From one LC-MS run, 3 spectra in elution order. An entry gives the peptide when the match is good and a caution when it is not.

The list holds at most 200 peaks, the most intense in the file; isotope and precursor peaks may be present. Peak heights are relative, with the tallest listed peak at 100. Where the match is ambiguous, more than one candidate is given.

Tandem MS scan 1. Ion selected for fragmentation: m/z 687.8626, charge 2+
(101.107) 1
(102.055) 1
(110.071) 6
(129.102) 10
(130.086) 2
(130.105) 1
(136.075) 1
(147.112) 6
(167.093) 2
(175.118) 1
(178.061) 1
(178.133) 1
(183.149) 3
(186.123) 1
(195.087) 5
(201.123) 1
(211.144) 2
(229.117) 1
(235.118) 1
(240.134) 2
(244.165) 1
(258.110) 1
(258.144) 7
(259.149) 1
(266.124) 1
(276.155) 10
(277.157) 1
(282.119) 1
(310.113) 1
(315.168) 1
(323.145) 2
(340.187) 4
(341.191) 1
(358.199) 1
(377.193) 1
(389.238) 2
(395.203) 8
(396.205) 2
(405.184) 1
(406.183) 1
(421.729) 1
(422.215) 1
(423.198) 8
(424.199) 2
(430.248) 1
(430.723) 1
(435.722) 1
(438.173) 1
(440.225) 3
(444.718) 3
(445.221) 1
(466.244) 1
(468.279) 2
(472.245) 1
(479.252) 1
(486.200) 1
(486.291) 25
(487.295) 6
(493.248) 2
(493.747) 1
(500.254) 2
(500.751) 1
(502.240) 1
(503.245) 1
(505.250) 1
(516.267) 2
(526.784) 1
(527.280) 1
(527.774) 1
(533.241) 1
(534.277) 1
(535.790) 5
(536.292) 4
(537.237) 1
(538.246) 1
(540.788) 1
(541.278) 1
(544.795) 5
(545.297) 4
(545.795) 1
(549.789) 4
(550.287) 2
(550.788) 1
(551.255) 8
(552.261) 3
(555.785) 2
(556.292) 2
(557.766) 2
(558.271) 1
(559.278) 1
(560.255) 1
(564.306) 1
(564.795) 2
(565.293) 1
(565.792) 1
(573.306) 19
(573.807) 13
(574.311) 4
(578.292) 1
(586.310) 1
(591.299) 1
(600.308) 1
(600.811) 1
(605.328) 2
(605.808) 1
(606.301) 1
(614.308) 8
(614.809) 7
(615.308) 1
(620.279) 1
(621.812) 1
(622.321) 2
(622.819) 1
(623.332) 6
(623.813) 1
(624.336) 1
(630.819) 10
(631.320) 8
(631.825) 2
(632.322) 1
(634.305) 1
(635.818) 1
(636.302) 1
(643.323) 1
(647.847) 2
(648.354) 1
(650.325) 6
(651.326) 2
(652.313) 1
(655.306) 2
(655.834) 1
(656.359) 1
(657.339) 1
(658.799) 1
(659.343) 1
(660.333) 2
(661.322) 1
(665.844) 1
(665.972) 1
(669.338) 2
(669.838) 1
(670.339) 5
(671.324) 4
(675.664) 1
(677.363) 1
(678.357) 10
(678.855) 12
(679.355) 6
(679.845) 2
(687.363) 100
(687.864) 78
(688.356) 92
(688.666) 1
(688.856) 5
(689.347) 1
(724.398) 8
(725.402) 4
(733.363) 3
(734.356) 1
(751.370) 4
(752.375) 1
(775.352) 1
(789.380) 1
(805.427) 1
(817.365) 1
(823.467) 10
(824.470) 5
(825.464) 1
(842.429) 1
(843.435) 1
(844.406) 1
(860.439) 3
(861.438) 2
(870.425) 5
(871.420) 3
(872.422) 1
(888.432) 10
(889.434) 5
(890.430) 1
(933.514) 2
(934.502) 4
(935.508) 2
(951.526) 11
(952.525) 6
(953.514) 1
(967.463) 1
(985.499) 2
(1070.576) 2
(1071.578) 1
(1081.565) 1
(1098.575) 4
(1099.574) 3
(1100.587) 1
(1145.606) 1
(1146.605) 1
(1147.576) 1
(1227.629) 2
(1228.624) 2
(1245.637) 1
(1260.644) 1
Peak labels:
- 101.107: imm. K
- 102.055: imm. E
- 110.071: imm. H
- 129.102: y1-H2O
- 130.086: y1-NH3
- 130.105: y1-H2O iso1
- 147.112: y1
- 167.093: internal GH-CO
- 183.149: internal PI-CO
- 195.087: internal GH
- 201.123: a2
- 211.144: internal PI
- 229.117: b2
- 235.118: internal HP
- 258.144: a3
- 259.149: a3 iso1
- 266.124: internal HQ
- 276.155: y2
- 277.157: y2 iso1
- 310.113: internal DGH
- 323.145: internal GHQ
- 340.187: internal PIE
- 341.191: internal PIE iso1
- 389.238: y3
- 395.203: a4
- 396.205: a4 iso1
- 405.184: b4-H2O
- 422.215: internal GHQV
- 423.198: b4
- 424.199: b4 iso1
- 438.173: internal DGHQ
- 444.718: b8^2+
- 445.221: b8^2+ iso1
- 466.244: internal HQVT
- 468.279: y4-H2O
- 486.291: y4
- 487.295: y4 iso1
- 493.248: b9^2+
- 493.747: b9^2+ iso1
- 533.241: b5-H2O
- 535.790: y9-H2O^2+
- 536.292: y9-H2O^2+ iso1
- 540.788: b10-H2O^2+
- 541.278: b10-NH3^2+
- 544.795: y9^2+
- 545.297: y9^2+ iso1
- 545.795: y9^2+ iso2
- 549.789: b10^2+
- 550.287: b10^2+ iso1
- 550.788: b10^2+ iso2
- 551.255: b5
- 552.261: b5 iso1
- 564.306: y10-H2O^2+
- 564.795: y10-NH3^2+
- 565.293: y10-NH3^2+ iso1
- 565.792: y10-NH3^2+ iso2
- 573.306: y10^2+
- 573.807: y10^2+ iso1
- 574.311: y10^2+ iso2
- 614.308: b11^2+
- 614.809: b11^2+ iso1
- 615.308: b11^2+ iso2
- 621.812: y11-H2O^2+
- 630.819: y11^2+
- 631.320: y11^2+ iso1
- 631.825: y11^2+ iso2
- 632.322: y11^2+ iso3
- 650.325: b6
- 651.326: b6 iso1
- 678.357: precursor-H2O^2+
- 678.855: precursor-NH3^2+
- 679.355: precursor-NH3^2+ iso1
- 687.363: precursor^2+
- 687.864: precursor^2+ iso1
- 724.398: y6
- 725.402: y6 iso1
- 733.363: b7-H2O
- 751.370: b7
- 752.375: b7 iso1
- 823.467: y7
- 824.470: y7 iso1
- 860.439: a8
- 861.438: a8 iso1
- 870.425: b8-H2O
- 888.432: b8
- 889.434: b8 iso1
- 890.430: b8 iso2
- 933.514: y8-H2O
- 934.502: y8-NH3
- 935.508: y8-NH3 iso1
- 951.526: y8
- 952.525: y8 iso1
- 1070.576: y9-H2O
- 1071.578: y9-H2O iso1
- 1098.575: b10
- 1099.574: b10 iso1
- 1145.606: y10
- 1146.605: y10 iso1
- 1260.644: y11
Ranked matches: {"IDGHQVTHPIEK with an M+1 precursor": "99%"}
PTMs: none | Theoretical neutral mass: 1372.7099 Da | Cleavages seen: 11 of 11 | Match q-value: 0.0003

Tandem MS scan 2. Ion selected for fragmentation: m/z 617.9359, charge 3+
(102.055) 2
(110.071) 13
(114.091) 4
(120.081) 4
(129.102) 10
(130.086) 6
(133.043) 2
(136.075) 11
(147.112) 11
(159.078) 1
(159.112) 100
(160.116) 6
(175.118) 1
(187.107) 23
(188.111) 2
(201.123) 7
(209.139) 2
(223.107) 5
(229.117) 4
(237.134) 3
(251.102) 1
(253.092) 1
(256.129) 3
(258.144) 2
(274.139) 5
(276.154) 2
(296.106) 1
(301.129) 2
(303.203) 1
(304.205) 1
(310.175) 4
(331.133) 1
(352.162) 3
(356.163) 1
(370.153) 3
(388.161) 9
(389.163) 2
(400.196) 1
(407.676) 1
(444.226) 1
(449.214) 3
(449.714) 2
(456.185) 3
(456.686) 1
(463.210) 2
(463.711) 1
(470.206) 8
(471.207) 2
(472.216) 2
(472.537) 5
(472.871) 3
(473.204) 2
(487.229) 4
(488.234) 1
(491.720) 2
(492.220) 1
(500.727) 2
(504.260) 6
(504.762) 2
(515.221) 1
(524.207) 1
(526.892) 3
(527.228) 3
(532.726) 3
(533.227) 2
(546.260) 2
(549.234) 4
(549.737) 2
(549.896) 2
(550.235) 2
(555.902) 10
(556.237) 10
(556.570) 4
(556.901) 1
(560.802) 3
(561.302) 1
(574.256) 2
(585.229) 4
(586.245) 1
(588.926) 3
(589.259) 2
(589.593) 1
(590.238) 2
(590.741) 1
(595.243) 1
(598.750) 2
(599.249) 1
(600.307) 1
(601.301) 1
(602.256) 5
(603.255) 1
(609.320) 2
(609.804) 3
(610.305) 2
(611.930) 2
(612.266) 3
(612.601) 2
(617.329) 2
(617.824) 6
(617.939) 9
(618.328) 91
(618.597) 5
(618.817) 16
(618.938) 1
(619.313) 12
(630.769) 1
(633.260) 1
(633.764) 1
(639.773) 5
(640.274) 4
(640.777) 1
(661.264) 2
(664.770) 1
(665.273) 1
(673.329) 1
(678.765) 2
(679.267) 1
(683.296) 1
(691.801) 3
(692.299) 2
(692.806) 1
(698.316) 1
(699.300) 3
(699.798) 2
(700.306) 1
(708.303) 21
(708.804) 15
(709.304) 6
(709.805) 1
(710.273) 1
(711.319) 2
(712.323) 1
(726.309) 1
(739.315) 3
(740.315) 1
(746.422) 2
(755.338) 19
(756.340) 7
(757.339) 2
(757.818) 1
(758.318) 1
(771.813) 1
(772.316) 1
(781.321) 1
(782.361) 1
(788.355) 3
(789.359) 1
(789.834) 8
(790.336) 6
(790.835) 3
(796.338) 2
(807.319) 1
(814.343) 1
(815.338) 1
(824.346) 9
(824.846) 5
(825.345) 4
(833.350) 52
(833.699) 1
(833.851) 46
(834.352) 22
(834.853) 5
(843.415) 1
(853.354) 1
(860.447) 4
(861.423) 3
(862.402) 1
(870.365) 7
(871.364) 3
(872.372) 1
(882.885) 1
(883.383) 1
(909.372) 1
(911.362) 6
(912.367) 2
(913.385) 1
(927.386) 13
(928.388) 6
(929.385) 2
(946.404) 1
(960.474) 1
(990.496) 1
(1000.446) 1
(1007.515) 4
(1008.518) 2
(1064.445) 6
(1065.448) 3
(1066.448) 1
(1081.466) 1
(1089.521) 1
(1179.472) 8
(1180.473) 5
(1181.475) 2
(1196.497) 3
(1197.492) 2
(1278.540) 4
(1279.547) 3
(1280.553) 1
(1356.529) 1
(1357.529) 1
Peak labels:
- 110.071: imm. H
- 129.102: y1-H2O
- 130.086: y1-NH3
- 133.043: imm. C(cam)
- 136.075: imm. Y
- 147.112: y1
- 159.112: a2
- 160.116: a2 iso1
- 187.107: b2
- 188.111: b2 iso1
- 201.123: internal LD-CO
- 209.139: internal HV-CO
- 223.107: internal SY-CO
- 229.117: internal LD
- 237.134: internal HV
- 251.102: internal SY
- 253.092: internal DH
- 256.129: b3-H2O
- 274.139: b3
- 301.129: internal YH
- 310.175: y2
- 352.162: internal HVD
- 370.153: internal SYH-H2O
- 388.161: internal SYH
- 389.163: internal SYH iso1
- 400.196: internal YHV
- 463.210: b8^2+
- 463.711: b8^2+ iso1
- 470.206: y3
- 471.207: y3 iso1
- 487.229: internal VSYH
- 488.234: internal VSYH iso1
- 491.720: b9^2+
- 492.220: b9^2+ iso1
- 515.221: internal YHVD
- 524.207: y9-NH3^2+
- 526.892: y13^3+
- 527.228: y13^3+ iso1
- 532.726: y9^2+
- 533.227: y9^2+ iso1
- 549.234: b10^2+
- 549.737: b10^2+ iso1
- 550.235: b10^2+ iso2
- 555.902: y14^3+
- 556.237: y14^3+ iso1
- 556.570: y14^3+ iso2
- 556.901: y14^3+ iso3
- 574.256: b5
- 585.229: y4
- 588.926: y15^3+
- 589.259: y15^3+ iso1
- 589.593: y15^3+ iso2
- 590.238: y10^2+
- 590.741: y10^2+ iso1
- 611.930: precursor-H2O^3+
- 612.266: precursor-H2O^3+ iso1
- 612.601: precursor-H2O^3+ iso2
- 617.939: precursor^3+
- 630.769: y11-H2O^2+
- 639.773: y11^2+
- 640.274: y11^2+ iso1
- 640.777: y11^2+ iso2
- 673.329: b6
- 691.801: b13^2+
- 692.299: b13^2+ iso1
- 692.806: b13^2+ iso2
- 698.316: y5
- 699.300: y12-H2O^2+
- 699.798: y12-H2O^2+ iso1
- 708.303: y12^2+
- 708.804: y12^2+ iso1
- 709.304: y12^2+ iso2
- 709.805: y12^2+ iso3
- 755.338: y6
- 756.340: y6 iso1
- 757.339: y6 iso2
- 771.813: b14^2+
- 772.316: b14^2+ iso1
- 781.321: y13-NH3^2+
- 788.355: b7
- 789.359: b7 iso1
- 789.834: y13^2+
- 790.336: y13^2+ iso1
- 790.835: y13^2+ iso2
- 824.346: y14-H2O^2+
- 824.846: y14-H2O^2+ iso1
- 825.345: y14-H2O^2+ iso2
- 833.350: y14^2+
- 833.851: y14^2+ iso1
- 834.352: y14^2+ iso2
- 834.853: y14^2+ iso3
- 853.354: b15^2+
- 870.365: y7
- 871.364: y7 iso1
- 872.372: y7 iso2
- 882.885: y15^2+
- 883.383: y15^2+ iso1
- 909.372: y8-H2O
- 927.386: y8
- 928.388: y8 iso1
- 929.385: y8 iso2
- 1064.445: y9
- 1065.448: y9 iso1
- 1066.448: y9 iso2
- 1179.472: y10
- 1180.473: y10 iso1
- 1181.475: y10 iso2
- 1278.540: y11
- 1279.547: y11 iso1
- 1280.553: y11 iso2
Ranked matches: {"SVSYHVDHGN(deam)GLDC(cam)YK": "99%"}
PTMs: deamidation on N10 and carbamidomethylation on C14 | Theoretical neutral mass: 1850.7894 Da | Cleavages seen: 15 of 15 | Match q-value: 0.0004

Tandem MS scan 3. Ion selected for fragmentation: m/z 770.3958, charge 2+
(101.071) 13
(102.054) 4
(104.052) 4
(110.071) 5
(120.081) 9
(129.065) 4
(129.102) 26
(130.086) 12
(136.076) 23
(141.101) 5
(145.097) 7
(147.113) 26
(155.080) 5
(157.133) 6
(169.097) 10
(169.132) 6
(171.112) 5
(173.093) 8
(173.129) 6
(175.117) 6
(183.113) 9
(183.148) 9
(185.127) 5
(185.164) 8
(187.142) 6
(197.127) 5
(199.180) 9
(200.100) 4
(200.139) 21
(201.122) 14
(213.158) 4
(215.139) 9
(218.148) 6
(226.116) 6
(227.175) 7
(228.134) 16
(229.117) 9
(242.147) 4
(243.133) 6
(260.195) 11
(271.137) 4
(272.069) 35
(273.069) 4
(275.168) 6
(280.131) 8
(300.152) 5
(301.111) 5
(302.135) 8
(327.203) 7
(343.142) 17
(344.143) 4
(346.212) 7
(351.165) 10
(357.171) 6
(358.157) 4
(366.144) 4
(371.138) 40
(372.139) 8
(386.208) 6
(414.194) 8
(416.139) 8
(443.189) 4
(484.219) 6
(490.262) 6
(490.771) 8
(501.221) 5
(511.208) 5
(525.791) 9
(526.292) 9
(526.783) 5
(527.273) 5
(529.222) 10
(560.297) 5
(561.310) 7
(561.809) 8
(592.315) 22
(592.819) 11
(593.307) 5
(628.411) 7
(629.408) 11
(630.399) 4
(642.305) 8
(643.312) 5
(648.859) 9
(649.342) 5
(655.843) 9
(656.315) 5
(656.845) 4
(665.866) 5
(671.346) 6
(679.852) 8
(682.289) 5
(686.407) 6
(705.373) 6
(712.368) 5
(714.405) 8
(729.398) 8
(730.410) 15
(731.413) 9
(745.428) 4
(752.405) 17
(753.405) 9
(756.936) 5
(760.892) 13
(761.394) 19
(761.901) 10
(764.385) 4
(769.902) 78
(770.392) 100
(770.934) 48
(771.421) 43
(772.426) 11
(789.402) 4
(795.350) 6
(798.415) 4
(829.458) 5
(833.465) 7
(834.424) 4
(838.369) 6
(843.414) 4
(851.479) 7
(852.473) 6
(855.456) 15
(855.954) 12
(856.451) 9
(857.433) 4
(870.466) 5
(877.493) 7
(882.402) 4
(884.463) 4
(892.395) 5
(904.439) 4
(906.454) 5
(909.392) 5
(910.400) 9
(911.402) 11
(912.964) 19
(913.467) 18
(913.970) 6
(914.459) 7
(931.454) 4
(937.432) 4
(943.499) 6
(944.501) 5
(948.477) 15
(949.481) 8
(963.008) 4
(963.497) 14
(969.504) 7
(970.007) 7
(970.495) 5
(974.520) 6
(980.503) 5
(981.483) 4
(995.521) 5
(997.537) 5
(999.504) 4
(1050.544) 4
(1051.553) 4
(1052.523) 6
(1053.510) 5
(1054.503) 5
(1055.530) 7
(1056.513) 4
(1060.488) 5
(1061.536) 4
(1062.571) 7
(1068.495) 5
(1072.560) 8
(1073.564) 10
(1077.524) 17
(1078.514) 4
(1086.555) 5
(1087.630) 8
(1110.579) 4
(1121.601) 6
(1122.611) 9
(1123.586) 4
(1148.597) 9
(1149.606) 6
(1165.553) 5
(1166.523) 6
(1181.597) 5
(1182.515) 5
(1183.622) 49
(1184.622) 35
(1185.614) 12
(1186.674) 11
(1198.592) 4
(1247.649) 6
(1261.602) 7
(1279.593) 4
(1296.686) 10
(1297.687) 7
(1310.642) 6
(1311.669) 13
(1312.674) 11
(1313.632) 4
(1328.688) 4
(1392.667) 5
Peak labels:
- 101.071: a1
- 104.052: imm. M
- 129.102: y1-H2O
- 130.086: y1-NH3
- 136.076: imm. Y
- 147.113: y1
- 200.139: a2
- 201.122: y2-NH3
- 218.148: y2
- 228.134: b2
- 275.168: y3
- 346.212: y4
- 629.408: y7
- 686.407: y8
- 760.892: precursor-H2O^2+
- 761.394: precursor-NH3^2+
- 761.901: precursor-NH3^2+ iso1
- 769.902: precursor^2+
- 833.465: y9
- 882.402: a8
- 892.395: b8-H2O
- 910.400: b8
- 911.402: b8 iso1
- 931.454: y10-NH3
- 948.477: y10
- 949.481: y10 iso1
- 1148.597: y12
- 1149.606: y12 iso1
- 1311.669: y13
- 1312.674: y13 iso1
- 1328.688: b14-CH4SO
- 1392.667: b14
Ranked matches: {"QVYSLDM(ox)GALVAGAK with an M+1 precursor": "80%", "Q(deam)VYSLDM(ox)GALVAGAK": "15%"}

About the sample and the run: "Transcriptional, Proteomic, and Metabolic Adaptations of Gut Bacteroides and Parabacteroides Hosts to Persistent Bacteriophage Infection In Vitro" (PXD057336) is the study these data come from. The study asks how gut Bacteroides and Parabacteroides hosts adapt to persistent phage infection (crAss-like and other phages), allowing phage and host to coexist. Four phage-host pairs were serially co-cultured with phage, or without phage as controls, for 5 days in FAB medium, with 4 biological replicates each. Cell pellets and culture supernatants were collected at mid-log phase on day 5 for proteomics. Proteolytic enzyme: trypsin. Which instrument and fragmentation? Orbitrap Exploris 480 and HCD.